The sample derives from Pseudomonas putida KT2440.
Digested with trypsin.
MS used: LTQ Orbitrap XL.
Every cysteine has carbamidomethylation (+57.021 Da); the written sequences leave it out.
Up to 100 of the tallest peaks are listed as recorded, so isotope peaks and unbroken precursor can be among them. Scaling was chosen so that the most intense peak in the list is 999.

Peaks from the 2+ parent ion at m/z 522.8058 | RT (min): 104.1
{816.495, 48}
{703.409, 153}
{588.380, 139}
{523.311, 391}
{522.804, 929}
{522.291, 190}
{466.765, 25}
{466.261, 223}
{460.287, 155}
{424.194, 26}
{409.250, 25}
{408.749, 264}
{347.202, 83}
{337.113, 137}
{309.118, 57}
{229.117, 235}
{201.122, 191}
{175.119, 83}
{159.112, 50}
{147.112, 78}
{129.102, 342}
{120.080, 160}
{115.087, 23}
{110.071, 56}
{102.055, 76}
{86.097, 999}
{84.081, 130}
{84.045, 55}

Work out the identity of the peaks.
* 175.119 = y(1)
* 347.202 = y(3)
* 460.287 = y(4)
* 588.380 = y(5)
* 703.409 = y(6)
* 816.495 = y(7)
* 408.749 = y(7)++
* 466.261 = y(8)++
* 229.117 = b(2)
* 201.122 = a(2)
* 522.804 = precursor++
* 84.081 = K-NH3 immonium
* 86.097 = L/I immonium
* 409.250 = y(7)++ isotope
* 466.765 = y(8)++ isotope
* 523.311 = precursor++ isotope

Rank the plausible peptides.
1. LDLDKLATR | 99%

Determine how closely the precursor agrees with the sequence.
Since the calculated m/z is 522.8060, the error works out to -0.4 ppm.